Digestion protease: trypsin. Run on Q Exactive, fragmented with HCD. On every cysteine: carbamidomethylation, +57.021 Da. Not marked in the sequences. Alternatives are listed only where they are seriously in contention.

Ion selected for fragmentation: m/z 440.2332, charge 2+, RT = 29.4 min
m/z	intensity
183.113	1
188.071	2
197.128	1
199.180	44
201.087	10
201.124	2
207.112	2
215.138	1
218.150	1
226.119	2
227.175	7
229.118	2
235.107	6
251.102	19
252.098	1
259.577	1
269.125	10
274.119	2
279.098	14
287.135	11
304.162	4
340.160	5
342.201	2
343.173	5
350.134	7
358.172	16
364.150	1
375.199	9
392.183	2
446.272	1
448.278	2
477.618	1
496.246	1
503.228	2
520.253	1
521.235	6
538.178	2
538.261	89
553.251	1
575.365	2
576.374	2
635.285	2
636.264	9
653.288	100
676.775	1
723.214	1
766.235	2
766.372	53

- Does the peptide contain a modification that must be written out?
  The answer is no.

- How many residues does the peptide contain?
  7 residues in total.

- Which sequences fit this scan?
  ILDYAER [0.99]

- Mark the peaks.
  y2 at 304.162; y3 at 375.199; y4 at 538.261; y5 at 653.288; y6 at 766.372; b2 at 227.175; b3 at 342.201; y2-NH3 at 287.135; y3-NH3 at 358.172; y4-H2O at 520.253; y4-NH3 at 521.235; y5-NH3 at 636.264; a2 at 199.180; int AE at 201.087; int LD-CO at 201.124; int YA-CO at 207.112; int LD at 229.118; int YA at 235.107; int DY-CO at 251.102; int DY at 279.098; int DYA at 350.134; int YAE at 364.150; int LDY at 392.183

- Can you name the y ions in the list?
  y2, y3, y4, y5 and y6.

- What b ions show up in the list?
  b2 and b3.

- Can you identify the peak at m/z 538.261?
  At m/z 538.261 the ion is y4, which denotes the last 4 residues (YAER), charge 1+.